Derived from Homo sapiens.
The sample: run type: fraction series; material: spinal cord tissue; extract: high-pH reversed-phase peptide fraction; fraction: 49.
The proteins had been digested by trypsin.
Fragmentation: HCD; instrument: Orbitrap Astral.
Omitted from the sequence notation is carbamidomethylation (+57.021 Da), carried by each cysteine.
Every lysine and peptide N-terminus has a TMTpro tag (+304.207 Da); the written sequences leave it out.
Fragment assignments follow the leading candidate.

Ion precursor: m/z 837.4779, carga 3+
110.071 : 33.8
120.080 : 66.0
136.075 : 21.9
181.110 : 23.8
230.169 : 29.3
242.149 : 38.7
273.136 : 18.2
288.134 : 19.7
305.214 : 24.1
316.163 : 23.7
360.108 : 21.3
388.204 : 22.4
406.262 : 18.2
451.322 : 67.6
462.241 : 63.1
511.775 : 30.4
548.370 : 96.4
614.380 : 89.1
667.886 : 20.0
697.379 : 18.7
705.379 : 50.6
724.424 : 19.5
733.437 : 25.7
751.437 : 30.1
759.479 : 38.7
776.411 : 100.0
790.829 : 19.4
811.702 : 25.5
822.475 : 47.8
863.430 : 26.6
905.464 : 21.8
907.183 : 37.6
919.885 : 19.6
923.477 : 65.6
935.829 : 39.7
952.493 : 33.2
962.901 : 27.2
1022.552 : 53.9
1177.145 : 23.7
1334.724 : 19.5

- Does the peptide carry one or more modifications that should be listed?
  No, there is none to report.

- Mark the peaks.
  * 451.322 = y1
* 614.380 = y2
* 751.437 = y3
* 822.475 = y4
* 406.262 = b1
* 705.379 = b4
* 776.411 = b5
* 923.477 = b6
* 1022.552 = b7
* 1334.724 = b10
* 905.464 = b6-H2O
* 242.149 = int QL
* 110.071 = Imm-H
* 120.080 = Imm-F
* 136.075 = Imm-Y
* 305.214 = intact tag

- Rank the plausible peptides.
  TSPDAFVQLALQLAHYK [99%]